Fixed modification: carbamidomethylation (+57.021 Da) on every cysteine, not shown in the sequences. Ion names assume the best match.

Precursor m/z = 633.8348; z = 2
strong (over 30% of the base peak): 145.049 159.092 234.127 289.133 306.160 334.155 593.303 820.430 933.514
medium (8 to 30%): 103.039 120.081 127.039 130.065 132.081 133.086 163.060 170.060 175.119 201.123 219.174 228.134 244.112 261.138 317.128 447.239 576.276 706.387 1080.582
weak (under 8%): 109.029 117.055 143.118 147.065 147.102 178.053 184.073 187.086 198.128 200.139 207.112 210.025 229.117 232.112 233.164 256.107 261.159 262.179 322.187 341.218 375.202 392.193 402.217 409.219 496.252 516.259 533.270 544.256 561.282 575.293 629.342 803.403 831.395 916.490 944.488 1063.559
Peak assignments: 175.119 y1 | 322.187 y2 | 409.219 y3 | 496.252 y4 | 593.303 y5 | 706.387 y6 | 820.430 y7 | 933.514 y8 | 1080.582 y9 | 334.155 b2 | 447.239 b3 | 561.282 b4 | 392.193 y3-NH3 | 575.293 y5-H2O | 576.276 y5-NH3 | 803.403 y7-NH3 | 916.490 y8-NH3 | 1063.559 y9-NH3 | 544.256 b4-NH3 | 306.160 a2 | 200.139 internal LN-CO | 228.134 internal LN | 233.164 internal FL-CO | 261.159 internal FL | 341.218 internal LNL | 375.202 internal FLN | 120.081 F immonium | 159.092 W immonium
Top candidate: WFLNLPSSFR
ID confidence: very strong
Alternatives: -
Chemical formula: C62H87N15O14 | Error: -0.5 ppm | Explained intensity: 54% | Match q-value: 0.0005 | Neutral mass: 1265.655 Da

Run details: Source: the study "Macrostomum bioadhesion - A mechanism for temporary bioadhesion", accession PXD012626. Sample organism: Macrostomum lignano. Sample details: strain: DV1; material: adhesive footprints. Proteins were subjected to digestion with trypsin. Recorded with HCD fragmentation (instrument: Q Exactive).